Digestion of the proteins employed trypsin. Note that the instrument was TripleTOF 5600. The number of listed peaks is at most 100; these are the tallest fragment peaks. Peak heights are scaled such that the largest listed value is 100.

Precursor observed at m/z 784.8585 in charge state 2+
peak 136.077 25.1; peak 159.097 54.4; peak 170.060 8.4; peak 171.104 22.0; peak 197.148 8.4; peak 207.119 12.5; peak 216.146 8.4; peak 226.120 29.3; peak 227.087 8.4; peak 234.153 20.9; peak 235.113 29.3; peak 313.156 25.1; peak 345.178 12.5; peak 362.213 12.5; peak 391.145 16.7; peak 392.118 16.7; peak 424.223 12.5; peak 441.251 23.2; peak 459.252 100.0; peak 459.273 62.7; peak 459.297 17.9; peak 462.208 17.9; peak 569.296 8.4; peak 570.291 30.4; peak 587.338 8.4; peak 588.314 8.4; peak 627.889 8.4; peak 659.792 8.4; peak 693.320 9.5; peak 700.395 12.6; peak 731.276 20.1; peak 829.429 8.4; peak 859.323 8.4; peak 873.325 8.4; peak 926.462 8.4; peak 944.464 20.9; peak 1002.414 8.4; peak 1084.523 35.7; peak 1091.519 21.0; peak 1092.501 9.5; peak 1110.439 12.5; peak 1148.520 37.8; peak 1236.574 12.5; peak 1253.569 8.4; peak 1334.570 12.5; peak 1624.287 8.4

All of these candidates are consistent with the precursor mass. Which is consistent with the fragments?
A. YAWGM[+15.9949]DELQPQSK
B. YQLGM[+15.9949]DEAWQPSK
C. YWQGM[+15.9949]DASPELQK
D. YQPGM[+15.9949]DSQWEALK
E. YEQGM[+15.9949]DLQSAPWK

Pick A, YAWGM[+15.9949]DELQPQSK. b and y ion matches: 12 for A, 3 for B, 1 for C, 0 for D and 5 for E.

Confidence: 99%
Interpreted peaks: 234.153 [y2], 362.213 [y3], 459.252 [y4], 587.338 [y5], 700.395 [y6], 829.429 [y7], 944.464 [y8], 1091.519 [y9], 1148.520 [y10], 1334.570 [y11], 235.113 [b2], 1110.439 [b9], 345.178 [y3-NH3], 441.251 [y4-H2O], 569.296 [y5-H2O], 570.291 [y5-NH3], 926.462 [y8-H2O], 1084.523 [y10-CH4SO], 207.119 [a2], 226.120 [int QP], 391.145 [int WGM[+15.9949]], 136.077 [imm Y]